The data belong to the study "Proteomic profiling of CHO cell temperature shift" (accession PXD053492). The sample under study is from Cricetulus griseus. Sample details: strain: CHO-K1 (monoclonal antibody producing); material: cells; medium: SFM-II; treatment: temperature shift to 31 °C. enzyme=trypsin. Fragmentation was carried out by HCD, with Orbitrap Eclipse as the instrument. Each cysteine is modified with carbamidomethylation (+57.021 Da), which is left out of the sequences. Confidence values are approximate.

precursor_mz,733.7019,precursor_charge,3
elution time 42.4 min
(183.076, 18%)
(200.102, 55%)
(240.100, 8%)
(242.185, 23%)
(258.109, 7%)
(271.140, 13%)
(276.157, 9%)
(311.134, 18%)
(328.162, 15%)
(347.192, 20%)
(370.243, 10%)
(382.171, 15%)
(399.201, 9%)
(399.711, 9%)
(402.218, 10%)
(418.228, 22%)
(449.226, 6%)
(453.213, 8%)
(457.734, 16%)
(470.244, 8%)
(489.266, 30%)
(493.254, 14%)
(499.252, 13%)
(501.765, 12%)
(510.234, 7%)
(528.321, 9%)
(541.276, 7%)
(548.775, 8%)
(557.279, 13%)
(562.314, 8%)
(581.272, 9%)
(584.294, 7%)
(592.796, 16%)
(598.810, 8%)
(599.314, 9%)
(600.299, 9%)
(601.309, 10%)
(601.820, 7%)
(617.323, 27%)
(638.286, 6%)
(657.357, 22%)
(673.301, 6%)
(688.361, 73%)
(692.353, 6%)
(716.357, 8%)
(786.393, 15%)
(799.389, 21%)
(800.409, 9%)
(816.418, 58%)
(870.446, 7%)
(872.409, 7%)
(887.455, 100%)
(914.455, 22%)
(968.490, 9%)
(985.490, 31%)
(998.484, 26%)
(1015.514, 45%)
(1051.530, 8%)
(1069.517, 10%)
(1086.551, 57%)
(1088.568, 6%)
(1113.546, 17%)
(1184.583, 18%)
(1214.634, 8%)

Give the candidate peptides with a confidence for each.
  LKQSAEEQAQAQAQAQAAAEK: 0.99

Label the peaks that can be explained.
y9 (887.455), y7 (688.361), y8 (816.418), y11 (1086.551), internal QA (200.102), y10 (1015.514), b9 (985.490), y5 (489.266), y6 (617.323), y10-NH3 (998.484), b2 (242.185), b8 (914.455), b6 (657.357), y4 (418.228), y8-NH3 (799.389), y3 (347.192), b11 (1184.583), b10 (1113.546), b8 2+ (457.734), b11 2+ (592.796), b7 (786.393), internal QAQ (328.162), b9 2+ (493.254), y10-H2O 2+ (499.252), b10 2+ (557.279), internal AQA (271.140), y11-NH3 (1069.517), b3 (370.243), y8-H2O 2+ (399.711), y6-H2O (599.314), y2 (276.157), internal QAQA (399.201), y6-NH3 (600.299), y12-H2O 2+ (598.810), internal EQ (258.109), b13 2+ (692.353)